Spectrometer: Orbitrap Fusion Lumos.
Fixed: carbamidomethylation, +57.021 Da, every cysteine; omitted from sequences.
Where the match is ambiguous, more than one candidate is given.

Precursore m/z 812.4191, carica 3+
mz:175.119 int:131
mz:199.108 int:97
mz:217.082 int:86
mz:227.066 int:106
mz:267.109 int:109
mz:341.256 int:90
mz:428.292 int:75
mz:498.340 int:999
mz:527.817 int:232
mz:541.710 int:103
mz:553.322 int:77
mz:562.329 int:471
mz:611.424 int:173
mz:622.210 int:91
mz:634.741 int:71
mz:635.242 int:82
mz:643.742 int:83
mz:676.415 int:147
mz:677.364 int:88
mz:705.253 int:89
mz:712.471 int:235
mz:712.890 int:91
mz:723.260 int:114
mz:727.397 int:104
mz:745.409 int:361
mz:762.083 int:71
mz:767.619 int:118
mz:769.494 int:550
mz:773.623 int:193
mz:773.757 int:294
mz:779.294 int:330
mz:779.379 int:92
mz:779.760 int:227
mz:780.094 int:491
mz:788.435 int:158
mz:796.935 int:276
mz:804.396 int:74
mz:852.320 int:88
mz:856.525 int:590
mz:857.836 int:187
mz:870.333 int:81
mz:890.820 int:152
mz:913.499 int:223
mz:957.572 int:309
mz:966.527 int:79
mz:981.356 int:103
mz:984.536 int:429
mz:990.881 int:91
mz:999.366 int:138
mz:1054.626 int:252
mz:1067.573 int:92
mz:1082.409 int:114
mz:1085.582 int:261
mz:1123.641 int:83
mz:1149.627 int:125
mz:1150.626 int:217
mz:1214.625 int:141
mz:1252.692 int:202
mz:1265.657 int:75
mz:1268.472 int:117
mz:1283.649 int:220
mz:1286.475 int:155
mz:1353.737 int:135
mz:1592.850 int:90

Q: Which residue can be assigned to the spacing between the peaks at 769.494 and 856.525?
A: Difference 87.031, in line with serine (S) (residue mass 87.032).

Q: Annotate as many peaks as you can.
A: y1 (175.119), y4 (498.340), y5 (611.424), y6 (712.471), y7 (769.494), y8 (856.525), y9 (957.572), y10 (1054.626), y10²⁺ (527.817), b3 (341.256), b4 (428.292), b7 (745.409), b9 (913.499), b10 (984.536), b11 (1085.582), b12 (1214.625), y11-H3PO4 (1123.641), y11-H3PO4²⁺ (562.329), y12-H3PO4 (1252.692), y13-H3PO4 (1353.737), y14-H3PO4²⁺ (712.890), y16-H3PO4²⁺ (796.935), b7-H2O (727.397), b10-H2O (966.527), b11-H2O (1067.573), b13-H3PO4 (1283.649), p-H3PO4³⁺ (779.760), int. TP (199.108), int. SE (217.082), p-H3PO4³⁺ iso1 (780.094)

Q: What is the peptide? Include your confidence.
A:
1. KIVSESTPAATES[+79.9663]PTSGTIPLIR, probability 99%

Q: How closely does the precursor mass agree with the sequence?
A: A theoretical m/z of 812.4192 puts the error at -0.1 ppm.

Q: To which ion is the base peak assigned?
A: For m/z 498.340, the assignment is y4: the last 4 residues (PLIR), charge 1+.

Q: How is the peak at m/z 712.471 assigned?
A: m/z 712.471: y6, the last 6 residues (TIPLIR), charge 1+.

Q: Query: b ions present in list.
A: b3, b4, b7, b9, b10, b11 and b12.